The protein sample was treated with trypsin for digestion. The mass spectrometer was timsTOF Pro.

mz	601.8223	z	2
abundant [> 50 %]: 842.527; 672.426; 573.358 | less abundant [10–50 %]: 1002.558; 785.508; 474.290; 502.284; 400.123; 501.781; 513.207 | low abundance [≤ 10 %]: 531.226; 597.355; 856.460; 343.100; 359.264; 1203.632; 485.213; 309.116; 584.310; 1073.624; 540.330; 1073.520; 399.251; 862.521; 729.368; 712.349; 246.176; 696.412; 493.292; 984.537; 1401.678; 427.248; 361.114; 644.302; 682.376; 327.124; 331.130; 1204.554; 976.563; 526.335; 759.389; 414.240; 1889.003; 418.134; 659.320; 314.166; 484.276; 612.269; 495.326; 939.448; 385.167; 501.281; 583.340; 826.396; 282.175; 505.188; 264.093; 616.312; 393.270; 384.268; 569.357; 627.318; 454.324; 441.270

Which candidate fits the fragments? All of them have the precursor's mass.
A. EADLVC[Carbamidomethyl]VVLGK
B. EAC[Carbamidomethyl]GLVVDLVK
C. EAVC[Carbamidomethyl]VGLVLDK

B, which is EAC[Carbamidomethyl]GLVVDLVK. Looking at matched b and y ions, we get 2 for A, 12 for B and 4 for C.

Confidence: near certain, 99%
Annotation:
m/z 246.176: y2
m/z 343.100: b3-H2O
m/z 359.264: y3
m/z 361.114: b3
m/z 400.123: b4-H2O
m/z 418.134: b4
m/z 474.290: y4
m/z 501.781: y9 2+
m/z 513.207: b5-H2O
m/z 531.226: b5
m/z 573.358: y5
m/z 612.269: b6-H2O
m/z 672.426: y6
m/z 729.368: b7
m/z 785.508: y7
m/z 842.527: y8
m/z 939.448: b9-H2O
m/z 984.537: y9-H2O
m/z 1002.558: y9